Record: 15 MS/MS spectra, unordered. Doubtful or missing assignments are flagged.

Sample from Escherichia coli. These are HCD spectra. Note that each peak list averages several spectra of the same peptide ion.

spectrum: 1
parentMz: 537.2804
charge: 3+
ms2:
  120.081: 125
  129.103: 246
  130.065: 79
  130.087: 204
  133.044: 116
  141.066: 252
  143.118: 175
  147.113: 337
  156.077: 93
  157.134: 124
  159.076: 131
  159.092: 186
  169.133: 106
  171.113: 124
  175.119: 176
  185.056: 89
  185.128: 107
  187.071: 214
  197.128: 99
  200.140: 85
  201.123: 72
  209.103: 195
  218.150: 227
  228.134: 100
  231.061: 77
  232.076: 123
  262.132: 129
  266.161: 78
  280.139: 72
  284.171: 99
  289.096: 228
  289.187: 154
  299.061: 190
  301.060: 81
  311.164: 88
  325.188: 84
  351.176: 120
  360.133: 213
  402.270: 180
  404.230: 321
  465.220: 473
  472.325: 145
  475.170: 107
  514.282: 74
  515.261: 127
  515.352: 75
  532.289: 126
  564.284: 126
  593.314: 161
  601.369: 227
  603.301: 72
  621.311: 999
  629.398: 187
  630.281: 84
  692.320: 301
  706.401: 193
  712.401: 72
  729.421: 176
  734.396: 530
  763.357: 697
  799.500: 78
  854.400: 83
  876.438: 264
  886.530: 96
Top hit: HAAAGGVGLIAC[Carbamidomethyl]QWAK
Assignment confidence: 99%
Theoretical neutral mass: 1608.8195 Da
Protein match: Quinone oxidoreductase 1 (qorA, P28304)
Fragment assignments:
147.113: y1
218.150: y2
404.230: y3
532.289: y4
692.320: y5
763.357: y6
876.438: y7
209.103: b2
280.139: b3
351.176: b4
465.220: b6
564.284: b7
621.311: b8
734.396: b9
129.103: y1-H2O
130.087: y1-NH3
200.140: y2-H2O
201.123: y2-NH3
514.282: y4-H2O
515.261: y4-NH3
593.314: y11-NH3++
262.132: b3-H2O
603.301: b8-H2O
706.401: a9
143.118: GL-CO internal
157.134: IA-CO internal
171.113: GL internal
185.128: IA internal
232.076: AC[Carbamidomethyl] internal
289.096: C[Carbamidomethyl]Q internal
360.133: AC[Carbamidomethyl]Q internal
475.170: C[Carbamidomethyl]QW internal
133.044: imm(C(cam))
159.092: imm(W)

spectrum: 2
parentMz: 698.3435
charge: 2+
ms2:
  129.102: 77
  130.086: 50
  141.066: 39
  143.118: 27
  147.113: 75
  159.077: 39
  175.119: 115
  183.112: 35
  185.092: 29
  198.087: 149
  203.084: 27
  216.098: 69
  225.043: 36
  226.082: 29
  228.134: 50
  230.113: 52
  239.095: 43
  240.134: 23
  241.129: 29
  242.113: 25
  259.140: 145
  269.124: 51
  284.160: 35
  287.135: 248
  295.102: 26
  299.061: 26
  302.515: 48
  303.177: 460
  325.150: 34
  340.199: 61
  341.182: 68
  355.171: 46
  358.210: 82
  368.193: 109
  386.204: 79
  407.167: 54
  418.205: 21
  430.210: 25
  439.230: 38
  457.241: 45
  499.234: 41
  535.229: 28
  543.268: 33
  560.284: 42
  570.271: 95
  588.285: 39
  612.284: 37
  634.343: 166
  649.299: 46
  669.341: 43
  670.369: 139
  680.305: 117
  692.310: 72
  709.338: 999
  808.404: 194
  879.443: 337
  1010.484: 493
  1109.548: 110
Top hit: GTGAVMAVPGHDQR
Assignment confidence: 99%
Theoretical neutral mass: 1394.6725 Da
Protein match: Leucine--tRNA ligase (leuS, P07813)
Fragment assignments:
175.119: y1
303.177: y2
418.205: y3
612.284: y5
709.338: y6
808.404: y7
879.443: y8
1010.484: y9
1109.548: y10
159.077: b2
216.098: b3
287.135: b4
386.204: b5
588.285: b7
692.310: y6-NH3
141.066: b2-H2O
198.087: b3-H2O
269.124: b4-H2O
368.193: b5-H2O
499.234: b6-H2O
570.271: b7-H2O
669.341: b8-H2O
259.140: a4
358.210: a5
560.284: a7
203.084: MA internal
228.134: GAV internal
230.113: TGA internal
407.167: PGHD internal
535.229: PGHDQ internal

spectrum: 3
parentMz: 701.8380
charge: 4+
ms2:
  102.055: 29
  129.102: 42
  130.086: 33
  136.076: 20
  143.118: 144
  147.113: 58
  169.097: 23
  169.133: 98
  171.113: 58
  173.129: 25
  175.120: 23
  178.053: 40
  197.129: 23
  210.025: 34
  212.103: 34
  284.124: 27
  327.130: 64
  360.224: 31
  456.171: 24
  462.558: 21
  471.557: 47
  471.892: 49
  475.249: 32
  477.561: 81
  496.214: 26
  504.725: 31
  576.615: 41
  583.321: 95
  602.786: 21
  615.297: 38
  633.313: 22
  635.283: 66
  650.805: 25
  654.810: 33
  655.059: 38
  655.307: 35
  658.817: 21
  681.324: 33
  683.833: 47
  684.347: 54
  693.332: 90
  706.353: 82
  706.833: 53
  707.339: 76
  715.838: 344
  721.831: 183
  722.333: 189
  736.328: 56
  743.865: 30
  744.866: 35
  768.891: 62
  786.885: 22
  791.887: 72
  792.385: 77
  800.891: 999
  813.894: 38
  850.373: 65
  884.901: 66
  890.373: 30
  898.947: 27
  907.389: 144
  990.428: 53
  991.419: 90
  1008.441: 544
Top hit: GIPADKISARGM[Oxidation]GESNPVTGNTC[Carbamidomethyl]DNVK
Assignment confidence: 90%
Theoretical neutral mass: 2803.3229 Da
Protein match: Outer membrane protein A (ompA, P0A910)
Fragment assignments:
147.113: y1
360.224: y3
475.249: y4
635.283: y5
736.328: y6
850.373: y7
907.389: y8
1008.441: y9
504.725: y9++
602.786: y11++
171.113: b2
743.865: b15++
800.891: b16++
898.947: b18++
633.313: b19+++
129.102: y1-H2O
130.086: y1-NH3
890.373: y8-NH3
990.428: y9-H2O
991.419: y9-NH3
496.214: y9-NH3++
650.805: y12-H2O++
791.887: b16-H2O++
792.385: b16-NH3++
143.118: a2
169.097: PA internal
169.133: PV-CO internal
197.129: PV internal
212.103: NP internal
284.124: PAD internal
102.055: imm(E)

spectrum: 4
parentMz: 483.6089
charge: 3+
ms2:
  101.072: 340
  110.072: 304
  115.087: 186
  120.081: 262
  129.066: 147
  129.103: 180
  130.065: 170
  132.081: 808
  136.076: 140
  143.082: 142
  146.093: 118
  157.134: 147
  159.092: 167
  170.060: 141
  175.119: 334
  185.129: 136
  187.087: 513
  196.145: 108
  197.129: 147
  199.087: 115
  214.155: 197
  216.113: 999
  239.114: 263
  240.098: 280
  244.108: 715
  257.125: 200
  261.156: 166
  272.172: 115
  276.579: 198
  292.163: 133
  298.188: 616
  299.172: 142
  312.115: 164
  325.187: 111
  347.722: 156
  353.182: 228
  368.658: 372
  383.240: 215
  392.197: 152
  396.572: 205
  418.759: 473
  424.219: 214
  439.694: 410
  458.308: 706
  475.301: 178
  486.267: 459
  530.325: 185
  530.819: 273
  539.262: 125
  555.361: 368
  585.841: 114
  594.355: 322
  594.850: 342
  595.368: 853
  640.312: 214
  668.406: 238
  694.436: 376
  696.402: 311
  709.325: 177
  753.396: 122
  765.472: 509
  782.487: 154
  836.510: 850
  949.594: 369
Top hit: GWQQIAAVHGILR
Assignment confidence: 99%
Theoretical neutral mass: 1447.8048 Da
Fragment assignments:
175.119: y1
458.308: y4
595.368: y5
298.188: y5++
694.436: y6
347.722: y6++
765.472: y7
383.240: y7++
836.510: y8
418.759: y8++
949.594: y9
475.301: y9++
696.402: y12++
244.108: b2
530.819: y10-NH3++
594.850: y11-NH3++
216.113: a2
115.087: AA-CO internal
143.082: AA internal
157.134: IA-CO internal
185.129: IA internal
257.125: QQ internal
101.072: imm(Q)
110.072: imm(H)
159.092: imm(W)

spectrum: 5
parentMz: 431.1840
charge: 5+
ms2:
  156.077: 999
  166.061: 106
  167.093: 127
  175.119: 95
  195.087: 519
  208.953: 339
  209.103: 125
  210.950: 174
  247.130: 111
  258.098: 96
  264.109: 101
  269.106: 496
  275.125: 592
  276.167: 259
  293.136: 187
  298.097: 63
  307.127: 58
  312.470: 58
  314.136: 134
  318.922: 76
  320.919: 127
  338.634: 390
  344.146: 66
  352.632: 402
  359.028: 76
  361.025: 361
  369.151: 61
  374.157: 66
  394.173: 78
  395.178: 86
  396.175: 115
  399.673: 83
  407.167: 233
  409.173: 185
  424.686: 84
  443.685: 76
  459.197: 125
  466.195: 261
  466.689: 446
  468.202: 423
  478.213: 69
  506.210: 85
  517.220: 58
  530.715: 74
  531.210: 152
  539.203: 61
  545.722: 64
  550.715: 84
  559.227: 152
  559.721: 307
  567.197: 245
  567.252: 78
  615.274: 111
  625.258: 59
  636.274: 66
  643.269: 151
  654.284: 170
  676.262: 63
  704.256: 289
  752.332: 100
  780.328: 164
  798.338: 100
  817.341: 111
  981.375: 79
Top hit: HGPDC[Carbamidomethyl]HLN[Deamidated]EGVSGHSHHHH
Assignment confidence: 99%
Theoretical neutral mass: 2150.8838 Da
Protein match: Zinc transporter ZitB (zitB, P75757)
Fragment assignments:
156.077: y1
293.136: y2
567.252: y4
654.284: y5
396.175: y6++
424.686: y7++
468.202: y8++
312.470: y8+++
195.087: b2
407.167: b4
567.197: b5
704.256: b6
352.632: b6++
817.341: b7
409.173: b7++
466.689: b8++
531.210: b9++
559.721: b10++
275.125: y2-H2O
636.274: y5-H2O
459.197: y8-H2O++
550.715: b10-H2O++
167.093: a2
539.203: a5
676.262: a6
298.097: C[Carbamidomethyl]H internal
369.151: SGHS internal

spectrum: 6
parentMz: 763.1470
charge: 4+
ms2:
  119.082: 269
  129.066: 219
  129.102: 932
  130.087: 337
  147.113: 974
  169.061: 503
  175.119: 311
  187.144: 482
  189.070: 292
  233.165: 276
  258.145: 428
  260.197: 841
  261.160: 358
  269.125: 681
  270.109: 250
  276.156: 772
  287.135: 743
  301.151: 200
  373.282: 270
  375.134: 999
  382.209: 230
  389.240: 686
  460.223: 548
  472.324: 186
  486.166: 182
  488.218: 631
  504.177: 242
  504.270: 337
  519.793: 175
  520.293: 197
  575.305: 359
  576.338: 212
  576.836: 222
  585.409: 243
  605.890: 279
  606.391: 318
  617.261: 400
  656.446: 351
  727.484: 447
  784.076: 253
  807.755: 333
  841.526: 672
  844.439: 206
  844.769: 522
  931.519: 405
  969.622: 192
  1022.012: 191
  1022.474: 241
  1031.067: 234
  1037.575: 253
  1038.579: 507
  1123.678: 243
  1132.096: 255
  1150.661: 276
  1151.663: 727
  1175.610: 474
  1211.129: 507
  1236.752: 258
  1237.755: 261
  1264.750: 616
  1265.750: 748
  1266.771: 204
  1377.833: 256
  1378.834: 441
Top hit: GQTLTQASSDAQGHVQLENDKNAALLLAR
Assignment confidence: 90%
Theoretical neutral mass: 3048.5588 Da
Fragment assignments:
175.119: y1
472.324: y4
585.409: y5
656.446: y6
727.484: y7
841.526: y8
969.622: y9
931.519: y17++
1031.067: y19++
1132.096: y21++
1175.610: y22++
784.076: y22+++
1211.129: y23++
807.755: y23+++
287.135: b3
169.061: b2-NH3
269.125: b3-H2O
270.109: b3-NH3
382.209: b4-H2O
301.151: TQA internal

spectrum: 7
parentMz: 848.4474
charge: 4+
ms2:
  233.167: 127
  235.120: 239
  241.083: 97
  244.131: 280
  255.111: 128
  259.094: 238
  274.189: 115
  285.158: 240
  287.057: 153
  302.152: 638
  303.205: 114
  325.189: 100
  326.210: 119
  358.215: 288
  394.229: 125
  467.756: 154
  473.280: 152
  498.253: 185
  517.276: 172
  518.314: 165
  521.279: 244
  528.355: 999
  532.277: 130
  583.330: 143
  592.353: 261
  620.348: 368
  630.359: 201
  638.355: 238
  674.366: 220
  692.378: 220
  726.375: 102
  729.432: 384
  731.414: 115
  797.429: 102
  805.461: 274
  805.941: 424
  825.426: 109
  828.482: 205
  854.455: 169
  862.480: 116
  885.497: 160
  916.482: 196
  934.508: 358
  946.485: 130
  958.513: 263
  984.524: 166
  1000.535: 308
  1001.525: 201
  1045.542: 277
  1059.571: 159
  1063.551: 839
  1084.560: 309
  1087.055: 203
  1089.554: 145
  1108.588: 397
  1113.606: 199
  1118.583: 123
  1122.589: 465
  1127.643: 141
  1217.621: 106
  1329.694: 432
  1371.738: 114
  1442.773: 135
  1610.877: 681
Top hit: HPLAVSSLEELAN[Deamidated]GTFLPAISEIDELDPKGVK
Assignment confidence: 90%
Theoretical neutral mass: 3389.7606 Da
Fragment assignments:
303.205: y3
528.355: y5
885.497: y8
1000.535: y9
1113.606: y10
1329.694: y12
1442.773: y13
1610.877: y15
805.941: y15++
862.480: y16++
958.513: y27+++
235.120: b2
518.314: b5
692.378: b7
805.461: b8
934.508: b9
467.756: b9++
1063.551: b10
532.277: b10++
797.429: y15-NH3++
674.366: b7-H2O
394.229: b8-H2O++
916.482: b9-H2O
1045.542: b10-H2O
825.426: b16-H2O++
241.083: EE-H2O internal
259.094: EE internal
358.215: FLP internal
498.253: PAISE internal
1001.525: y9 iso1

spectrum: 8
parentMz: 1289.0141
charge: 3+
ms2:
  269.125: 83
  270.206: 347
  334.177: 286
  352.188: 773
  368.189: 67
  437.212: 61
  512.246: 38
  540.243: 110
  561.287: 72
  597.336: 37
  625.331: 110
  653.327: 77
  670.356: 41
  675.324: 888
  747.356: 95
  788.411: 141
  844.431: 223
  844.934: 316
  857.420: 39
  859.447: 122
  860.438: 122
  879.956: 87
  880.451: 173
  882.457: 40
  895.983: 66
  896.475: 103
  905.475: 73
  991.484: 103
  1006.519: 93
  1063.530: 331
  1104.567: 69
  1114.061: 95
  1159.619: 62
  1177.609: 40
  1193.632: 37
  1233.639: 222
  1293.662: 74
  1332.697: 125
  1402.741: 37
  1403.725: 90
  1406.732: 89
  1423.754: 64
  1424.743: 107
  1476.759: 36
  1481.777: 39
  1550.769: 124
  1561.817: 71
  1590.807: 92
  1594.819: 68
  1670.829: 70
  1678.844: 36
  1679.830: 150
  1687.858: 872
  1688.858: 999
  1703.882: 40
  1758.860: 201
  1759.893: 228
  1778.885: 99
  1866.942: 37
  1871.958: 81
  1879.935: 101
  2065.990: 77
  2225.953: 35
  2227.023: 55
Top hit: GNSGGALLNLN[Deamidated]GELIGINTAILAPGGGSVGIGFAIPSNMAR
Assignment confidence: 70%
Close rivals: GNSGGALLN[Deamidated]LNGELIGINTAILAPGGGSVGIGFAIPSNMAR (prob. 15%)
Protein match: Periplasmic pH-dependent serine endoprotease DegQ (degQ, P39099)
Fragment assignments for the first candidate:
675.324: y6
788.411: y7
859.447: y8
1006.519: y9
1063.530: y10
1233.639: y12
1332.697: y13
1476.759: y15
1590.807: y17
1687.858: y18
844.431: y18++
1758.860: y19
879.956: y19++
1871.958: y20
670.356: b8
1424.743: b15
1481.777: b16
1594.819: b17
1159.619: y11-NH3
1402.741: y14-NH3
1670.829: y18-NH3
540.243: b7-NH3
653.327: b8-NH3
880.451: b10-NH3
1293.662: b14-H2O
1406.732: b15-H2O
269.125: PGGG internal
844.934: y18++ iso1
860.438: y8 iso1
1688.858: y18 iso1

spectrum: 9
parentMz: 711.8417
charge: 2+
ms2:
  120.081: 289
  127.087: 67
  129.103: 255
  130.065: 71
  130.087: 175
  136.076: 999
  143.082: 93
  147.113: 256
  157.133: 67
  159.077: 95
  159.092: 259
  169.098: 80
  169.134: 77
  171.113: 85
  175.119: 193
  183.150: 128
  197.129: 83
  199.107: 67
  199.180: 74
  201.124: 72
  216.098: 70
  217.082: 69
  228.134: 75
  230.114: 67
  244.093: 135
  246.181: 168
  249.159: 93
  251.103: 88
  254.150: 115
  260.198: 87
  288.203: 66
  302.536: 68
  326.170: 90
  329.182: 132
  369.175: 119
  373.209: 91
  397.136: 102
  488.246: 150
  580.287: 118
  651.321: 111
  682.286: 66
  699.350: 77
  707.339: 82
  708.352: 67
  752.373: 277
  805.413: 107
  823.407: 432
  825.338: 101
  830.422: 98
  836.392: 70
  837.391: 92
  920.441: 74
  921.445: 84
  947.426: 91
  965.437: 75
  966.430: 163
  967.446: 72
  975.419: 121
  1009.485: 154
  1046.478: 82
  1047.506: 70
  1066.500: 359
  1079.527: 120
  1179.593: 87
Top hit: GN[Deamidated]ALGWATAGGSGFR
Assignment confidence: 99%
Theoretical neutral mass: 1421.6688 Da
Protein match: Small ribosomal subunit protein uS11 (rpsK, P0A7R9)
Fragment assignments:
175.119: y1
580.287: y6
651.321: y7
752.373: y8
823.407: y9
1009.485: y10
1066.500: y11
1179.593: y12
244.093: b3
216.098: a3
230.114: TAG internal
120.081: imm(F)
159.092: imm(W)

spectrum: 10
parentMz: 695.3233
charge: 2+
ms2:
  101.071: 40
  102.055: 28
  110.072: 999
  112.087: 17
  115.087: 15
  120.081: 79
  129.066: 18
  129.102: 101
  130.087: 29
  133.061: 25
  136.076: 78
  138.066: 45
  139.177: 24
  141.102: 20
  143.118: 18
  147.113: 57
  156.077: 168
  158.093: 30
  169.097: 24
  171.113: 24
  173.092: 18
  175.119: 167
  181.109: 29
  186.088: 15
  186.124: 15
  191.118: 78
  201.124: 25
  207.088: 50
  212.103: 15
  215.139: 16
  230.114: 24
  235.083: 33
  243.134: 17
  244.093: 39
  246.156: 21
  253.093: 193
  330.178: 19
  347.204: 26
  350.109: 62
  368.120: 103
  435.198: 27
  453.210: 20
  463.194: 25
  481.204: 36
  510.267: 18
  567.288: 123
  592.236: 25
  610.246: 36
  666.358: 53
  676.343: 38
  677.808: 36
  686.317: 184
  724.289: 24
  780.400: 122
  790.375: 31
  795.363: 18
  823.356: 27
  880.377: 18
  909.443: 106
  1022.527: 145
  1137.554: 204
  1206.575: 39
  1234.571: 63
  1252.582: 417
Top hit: HN[Deamidated]DLENVGYTAR
Assignment confidence: 99%
Theoretical neutral mass: 1388.6321 Da
Protein match: Alanine--tRNA ligase (alaS, P00957)
Fragment assignments:
175.119: y1
246.156: y2
347.204: y3
510.267: y4
567.288: y5
666.358: y6
780.400: y7
909.443: y8
1022.527: y9
1137.554: y10
1252.582: y11
253.093: b2
368.120: b3
481.204: b4
610.246: b5
724.289: b6
823.356: b7
880.377: b8
158.093: y1-NH3
330.178: y3-NH3
1234.571: y11-H2O
235.083: b2-H2O
350.109: b3-H2O
463.194: b4-H2O
592.236: b5-H2O
453.210: a4
795.363: a7
686.317: prec-H2O++
173.092: TA internal
215.139: LE-CO internal
243.134: LE internal
244.093: EN internal
102.055: imm(E)
110.072: imm(H)
112.087: imm(R-NH3)
136.076: imm(Y)

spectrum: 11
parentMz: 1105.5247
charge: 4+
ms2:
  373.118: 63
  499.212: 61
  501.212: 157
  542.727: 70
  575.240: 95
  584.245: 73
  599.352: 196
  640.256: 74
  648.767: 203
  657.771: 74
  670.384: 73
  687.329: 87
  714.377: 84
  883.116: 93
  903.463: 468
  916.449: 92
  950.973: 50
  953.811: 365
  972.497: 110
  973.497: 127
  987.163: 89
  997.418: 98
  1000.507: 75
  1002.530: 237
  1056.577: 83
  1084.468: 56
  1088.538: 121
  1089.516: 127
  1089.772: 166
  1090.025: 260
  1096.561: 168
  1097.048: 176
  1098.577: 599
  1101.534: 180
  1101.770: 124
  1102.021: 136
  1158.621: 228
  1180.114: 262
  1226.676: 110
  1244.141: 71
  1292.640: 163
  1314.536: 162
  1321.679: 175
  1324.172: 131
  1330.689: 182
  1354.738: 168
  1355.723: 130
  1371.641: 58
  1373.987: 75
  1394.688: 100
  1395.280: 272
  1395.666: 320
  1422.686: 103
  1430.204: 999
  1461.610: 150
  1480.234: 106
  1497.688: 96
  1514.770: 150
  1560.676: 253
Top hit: HVANM[Oxidation]ENANSTEFVPDC[Carbamidomethyl]KYPVVALITEWRDENGNVEVR
Assignment confidence: 90%
Theoretical neutral mass: 4418.0696 Da
Protein match: CTP synthase (pyrG, P0A7E5)
Fragment assignments:
916.449: y8
687.329: y11++
950.973: y16++
1000.507: y17++
1098.577: y19++
1180.114: y20++
1244.141: y21++
1324.172: y22++
883.116: y22+++
1430.204: y24++
953.811: y24+++
997.418: b9
499.212: b9++
542.727: b10++
1314.536: b12
657.771: b12++
1461.610: b13
1560.676: b14
584.245: b11-H2O++
648.767: b12-H2O++
1089.516: prec-CH4SO++++
373.118: PDC[Carbamidomethyl] internal
501.212: PDC[Carbamidomethyl]K internal
1089.772: prec-CH4SO++++ iso1
1090.025: prec-CH4SO++++ iso2

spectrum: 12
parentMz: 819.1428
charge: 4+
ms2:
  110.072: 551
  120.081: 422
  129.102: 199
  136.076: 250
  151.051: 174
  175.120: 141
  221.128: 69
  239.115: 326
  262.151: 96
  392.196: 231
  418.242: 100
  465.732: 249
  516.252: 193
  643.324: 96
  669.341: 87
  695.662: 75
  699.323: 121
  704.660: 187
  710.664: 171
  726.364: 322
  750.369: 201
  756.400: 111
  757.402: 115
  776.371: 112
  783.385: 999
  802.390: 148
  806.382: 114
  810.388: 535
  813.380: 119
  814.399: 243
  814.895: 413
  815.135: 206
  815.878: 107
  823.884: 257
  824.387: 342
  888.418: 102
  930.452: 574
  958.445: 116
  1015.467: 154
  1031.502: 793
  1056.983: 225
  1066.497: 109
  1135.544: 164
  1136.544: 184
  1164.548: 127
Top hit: HTGSLFLTYDIHNM[Oxidation]PGNNTLTFGGGGHGVSR
Assignment confidence: 99%
Theoretical neutral mass: 3272.5421 Da
Fragment assignments:
175.120: y1
262.151: y2
418.242: y4
669.341: y7
726.364: y8
783.385: y9
392.196: y9++
930.452: y10
465.732: y10++
1031.502: y11
516.252: y11++
814.399: y17++
806.382: y23+++
239.115: b2
643.324: b6
756.400: b7
1135.544: b10
750.369: b13++
823.884: b14++
710.664: b19+++
1056.983: b19-NH3++
814.895: prec-NH3++++
110.072: imm(H)
120.081: imm(F)
136.076: imm(Y)
815.135: prec-NH3++++ iso1
824.387: b14++ iso1
1136.544: b10 iso1

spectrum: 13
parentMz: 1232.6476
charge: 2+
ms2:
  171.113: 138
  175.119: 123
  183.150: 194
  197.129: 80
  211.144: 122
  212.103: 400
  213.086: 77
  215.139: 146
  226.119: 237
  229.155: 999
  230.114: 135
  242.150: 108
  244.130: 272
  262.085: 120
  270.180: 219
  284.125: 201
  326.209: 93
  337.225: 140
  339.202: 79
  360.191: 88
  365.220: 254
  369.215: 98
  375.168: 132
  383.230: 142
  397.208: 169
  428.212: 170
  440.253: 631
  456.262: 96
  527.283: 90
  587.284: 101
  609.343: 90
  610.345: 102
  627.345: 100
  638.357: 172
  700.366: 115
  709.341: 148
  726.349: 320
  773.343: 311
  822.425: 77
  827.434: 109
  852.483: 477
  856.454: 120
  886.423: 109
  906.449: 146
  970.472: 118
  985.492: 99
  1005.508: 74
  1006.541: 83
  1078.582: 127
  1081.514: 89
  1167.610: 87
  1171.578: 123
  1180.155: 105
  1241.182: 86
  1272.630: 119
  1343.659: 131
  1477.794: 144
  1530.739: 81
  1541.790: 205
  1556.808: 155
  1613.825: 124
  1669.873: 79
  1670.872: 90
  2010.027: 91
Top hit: GIVWPDAIAPFQVAILPMNM[Oxidation]HK
Assignment confidence: 50%
Close rivals: GIVWPDAIAPFQVAILPM[Oxidation]NMHK (prob. 40%)
Protein match: Proline--tRNA ligase (proS, P16659)
Fragment assignments for the first candidate:
773.343: y6
886.423: y7
1541.790: y13
171.113: b2
270.180: b3
456.262: b4
1167.610: b11
709.341: y6-CH4SO
822.425: y7-CH4SO
1006.541: y9-CH4SO
1477.794: y13-CH4SO

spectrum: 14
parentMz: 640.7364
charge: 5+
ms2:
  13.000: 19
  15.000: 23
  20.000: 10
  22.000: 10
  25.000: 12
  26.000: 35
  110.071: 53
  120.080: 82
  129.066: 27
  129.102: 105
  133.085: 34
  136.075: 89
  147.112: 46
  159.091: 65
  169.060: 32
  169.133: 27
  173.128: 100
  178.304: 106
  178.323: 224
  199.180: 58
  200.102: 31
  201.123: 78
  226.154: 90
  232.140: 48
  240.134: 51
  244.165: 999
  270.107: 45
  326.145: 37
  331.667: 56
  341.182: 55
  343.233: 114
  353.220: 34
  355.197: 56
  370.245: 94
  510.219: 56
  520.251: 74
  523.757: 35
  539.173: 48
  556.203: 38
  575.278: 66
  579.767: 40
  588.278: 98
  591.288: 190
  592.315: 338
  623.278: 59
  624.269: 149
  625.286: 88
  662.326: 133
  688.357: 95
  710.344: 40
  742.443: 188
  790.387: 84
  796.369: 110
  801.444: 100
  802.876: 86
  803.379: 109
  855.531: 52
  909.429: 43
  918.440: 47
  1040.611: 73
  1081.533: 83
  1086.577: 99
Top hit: HIGPDAAQQQEMLNAVGAQSLNALTGQIVPK
Assignment confidence: 99%
Theoretical neutral mass: 3198.6455 Da
Protein match: Glycine dehydrogenase (decarboxylating) (gcvP, P33195)
Fragment assignments:
147.112: y1
244.165: y2
343.233: y3
742.443: y7
855.531: y8
1040.611: y10
520.251: b5
591.288: b6
662.326: b7
331.667: b7++
790.387: b8
918.440: b9
523.757: b10++
588.278: b11++
710.344: b13++
802.876: b15++
129.102: y1-H2O
226.154: y2-H2O
579.767: b11-NH3++
129.066: GA internal
173.128: SL-CO internal
200.102: AQ internal
201.123: SL internal
270.107: GPD internal
110.071: imm(H)
803.379: b15++ iso1

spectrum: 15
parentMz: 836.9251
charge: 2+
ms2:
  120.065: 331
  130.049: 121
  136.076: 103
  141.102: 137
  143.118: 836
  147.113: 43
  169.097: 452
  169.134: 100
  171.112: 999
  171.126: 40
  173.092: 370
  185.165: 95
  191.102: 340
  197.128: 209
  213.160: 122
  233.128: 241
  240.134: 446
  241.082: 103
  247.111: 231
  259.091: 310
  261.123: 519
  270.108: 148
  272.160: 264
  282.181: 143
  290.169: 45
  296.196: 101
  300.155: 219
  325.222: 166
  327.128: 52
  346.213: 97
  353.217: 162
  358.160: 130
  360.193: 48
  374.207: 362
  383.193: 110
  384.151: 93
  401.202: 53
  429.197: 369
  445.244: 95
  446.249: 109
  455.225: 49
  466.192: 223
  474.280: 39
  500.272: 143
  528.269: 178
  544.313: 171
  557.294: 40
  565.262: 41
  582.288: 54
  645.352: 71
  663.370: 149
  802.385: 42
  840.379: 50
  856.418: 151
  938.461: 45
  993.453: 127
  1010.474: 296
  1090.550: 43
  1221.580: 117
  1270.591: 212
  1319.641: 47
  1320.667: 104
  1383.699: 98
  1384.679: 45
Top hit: GIEEVGPN[Deamidated]NVPYIVAT
Assignment confidence: 55%
Close rivals: GIEEVGPNN[Deamidated]VPYIVAT (prob. 40%)
Protein match: Tryptophanase (tnaA, P0A853)
Fragment assignments for the first candidate:
120.065: y1
191.102: y2
290.169: y3
663.370: y6
171.112: b2
300.155: b3
429.197: b4
528.269: b5
1010.474: b10
1270.591: b12
173.092: y2-H2O
645.352: y6-H2O
993.453: b10-NH3
143.118: a2
272.160: a3
401.202: a4
500.272: a5
169.134: VP-CO internal
185.165: IV-CO internal
197.128: VP internal
213.160: IV internal
233.128: PY-CO internal
241.082: EE-H2O internal
259.091: EE internal
261.123: PY internal
270.108: GPN[Deamidated] internal
327.128: PN[Deamidated]N internal
358.160: EEV internal
360.193: VPY internal
374.207: PYI internal
383.193: EVGP internal
384.151: GPN[Deamidated]N internal
544.313: PYIVA internal
136.076: imm(Y)